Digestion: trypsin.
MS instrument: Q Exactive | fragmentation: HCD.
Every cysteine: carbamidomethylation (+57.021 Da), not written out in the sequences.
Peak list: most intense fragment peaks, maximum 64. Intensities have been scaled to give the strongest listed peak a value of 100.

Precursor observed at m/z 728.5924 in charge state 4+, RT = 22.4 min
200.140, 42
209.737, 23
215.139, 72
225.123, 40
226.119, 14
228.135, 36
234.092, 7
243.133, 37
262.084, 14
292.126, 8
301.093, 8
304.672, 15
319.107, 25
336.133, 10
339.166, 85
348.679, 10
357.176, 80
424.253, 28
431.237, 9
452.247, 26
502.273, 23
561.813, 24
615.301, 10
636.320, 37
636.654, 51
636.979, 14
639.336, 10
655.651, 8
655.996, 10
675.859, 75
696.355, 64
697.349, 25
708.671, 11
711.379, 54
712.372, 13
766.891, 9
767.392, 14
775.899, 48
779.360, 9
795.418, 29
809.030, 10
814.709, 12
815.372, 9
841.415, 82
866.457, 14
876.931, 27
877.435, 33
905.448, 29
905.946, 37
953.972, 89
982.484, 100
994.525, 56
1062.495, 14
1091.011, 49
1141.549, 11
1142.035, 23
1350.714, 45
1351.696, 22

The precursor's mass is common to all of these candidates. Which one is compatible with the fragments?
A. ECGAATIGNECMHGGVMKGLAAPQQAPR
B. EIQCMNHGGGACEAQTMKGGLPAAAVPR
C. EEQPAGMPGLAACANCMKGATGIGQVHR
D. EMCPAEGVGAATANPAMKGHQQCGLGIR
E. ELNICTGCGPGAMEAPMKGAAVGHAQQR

Best fit: E

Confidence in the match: confident, 99%
Labelled peaks: 200.140 = LN-CO internal; 215.139 = a2; 225.123 = b2-H2O; 226.119 = PGA internal; 228.135 = LN internal; 234.092 = CT-CO internal; 243.133 = b2; 262.084 = CT internal; 319.107 = CTG internal; 339.166 = b3-H2O; 348.679 = y6^2+; 357.176 = b3; 431.237 = y3; 452.247 = b4-H2O; 502.273 = y4; 561.813 = y11^2+; 636.320 = y19^3+; 636.654 = y19^3+ isotope; 639.336 = y5; 675.859 = y13^2+; 696.355 = y6; 708.671 = y21^3+; 711.379 = y14^2+; 766.891 = y15-H2O^2+; 767.392 = y15-NH3^2+; 775.899 = y15^2+; 795.418 = y7; 814.709 = y24^3+; 841.415 = y16^2+; 866.457 = y8; 876.931 = y17^2+; 877.435 = y17^2+ isotope; 905.448 = y18^2+; 905.946 = y18^2+ isotope; 953.972 = y19^2+; 982.484 = y20^2+; 994.525 = y10; 1062.495 = y21^2+; 1091.011 = y22^2+; 1141.549 = y23^2+; 1350.714 = y13